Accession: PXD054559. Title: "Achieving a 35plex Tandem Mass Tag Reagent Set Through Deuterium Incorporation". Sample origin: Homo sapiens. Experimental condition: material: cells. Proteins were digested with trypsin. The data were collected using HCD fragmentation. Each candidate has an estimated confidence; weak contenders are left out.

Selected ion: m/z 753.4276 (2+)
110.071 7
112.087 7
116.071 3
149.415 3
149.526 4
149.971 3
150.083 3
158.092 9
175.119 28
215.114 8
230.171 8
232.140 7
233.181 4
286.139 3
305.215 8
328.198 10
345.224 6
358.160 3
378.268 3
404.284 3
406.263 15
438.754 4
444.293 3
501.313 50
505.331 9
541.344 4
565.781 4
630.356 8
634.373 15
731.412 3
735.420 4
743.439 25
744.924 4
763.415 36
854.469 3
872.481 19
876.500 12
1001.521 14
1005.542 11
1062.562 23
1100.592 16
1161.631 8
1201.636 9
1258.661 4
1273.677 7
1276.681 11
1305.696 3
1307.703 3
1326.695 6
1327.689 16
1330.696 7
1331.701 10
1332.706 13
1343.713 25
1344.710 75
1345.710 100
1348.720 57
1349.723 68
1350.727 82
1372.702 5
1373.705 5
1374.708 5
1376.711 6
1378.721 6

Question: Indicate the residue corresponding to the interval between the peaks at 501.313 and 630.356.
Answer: The spacing of 129.043 matches glutamate (E), whose residue mass is 129.043.

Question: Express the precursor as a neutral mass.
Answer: The expression (m/z − 1.00728) × 2 evaluates to 1504.841 Da.

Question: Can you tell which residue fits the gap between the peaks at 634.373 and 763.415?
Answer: The two peaks differ by 129.042; this matches glutamate (E), residue mass 129.043.

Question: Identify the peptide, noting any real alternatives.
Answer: [+304.2071]-TVEEIEGVLGR
Reliability: almost certain
Could also be: none

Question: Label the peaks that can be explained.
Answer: imm. R-NH3 at 112.087, y1-NH3 at 158.092, y1 at 175.119, y2-NH3 at 215.114, y2 at 232.140, int EGV at 286.139, cleaved tag at 305.215, y3-NH3 at 328.198, y3 at 345.224, int VEE at 358.160, a1 at 378.268, b1 at 406.263, y4 at 444.293, y5 at 501.313, b2 at 505.331, y6 at 630.356, b3 at 634.373, a4 at 735.420, y7 at 743.439, b4 at 763.415, y8-H2O at 854.469, y8 at 872.481, b5 at 876.500, y9 at 1001.521, b6 at 1005.542, b7 at 1062.562, y10 at 1100.592, b8 at 1161.631